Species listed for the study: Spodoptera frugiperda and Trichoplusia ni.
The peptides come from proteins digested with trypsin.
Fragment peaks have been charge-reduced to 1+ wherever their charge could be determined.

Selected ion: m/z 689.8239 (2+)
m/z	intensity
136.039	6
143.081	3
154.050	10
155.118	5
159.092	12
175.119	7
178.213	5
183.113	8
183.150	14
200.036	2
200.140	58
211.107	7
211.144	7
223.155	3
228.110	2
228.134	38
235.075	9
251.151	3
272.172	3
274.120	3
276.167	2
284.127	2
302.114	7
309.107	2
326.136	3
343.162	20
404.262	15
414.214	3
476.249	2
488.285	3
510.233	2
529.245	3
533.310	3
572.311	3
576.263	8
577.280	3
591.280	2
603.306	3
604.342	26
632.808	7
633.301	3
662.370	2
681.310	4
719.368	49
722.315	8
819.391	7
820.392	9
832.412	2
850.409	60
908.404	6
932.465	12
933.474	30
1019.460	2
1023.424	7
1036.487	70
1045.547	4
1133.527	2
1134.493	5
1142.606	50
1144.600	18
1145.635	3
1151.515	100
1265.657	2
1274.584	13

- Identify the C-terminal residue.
  Lysine, written K.

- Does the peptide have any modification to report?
  No, nothing to report.

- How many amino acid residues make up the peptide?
  Residue count: 11.

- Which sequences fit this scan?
  NLDWMDAETRK [0.99]

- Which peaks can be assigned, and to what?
  404.262,y3
533.310,y4
604.342,y5
719.368,y6
850.409,y7
1036.487,y8
1151.515,y9
576.263,y9++
632.808,y10++
228.134,b2
343.162,b3
529.245,b4
1019.460,y8-NH3
510.233,y8-NH3++
1134.493,y9-NH3
211.107,b2-NH3
326.136,b3-NH3
200.140,a2
681.310,prec-NH3++
274.120,int DW-CO
302.114,int DW
159.092,W immonium

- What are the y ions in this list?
  y3, y4, y5, y6, y7, y8, y9 and y10.

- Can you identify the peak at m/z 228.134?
  The annotation at m/z 228.134 is b2, which stands for the first 2 residues (NL), charge 1+.

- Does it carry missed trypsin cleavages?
  Yes: after R10 (1 in all).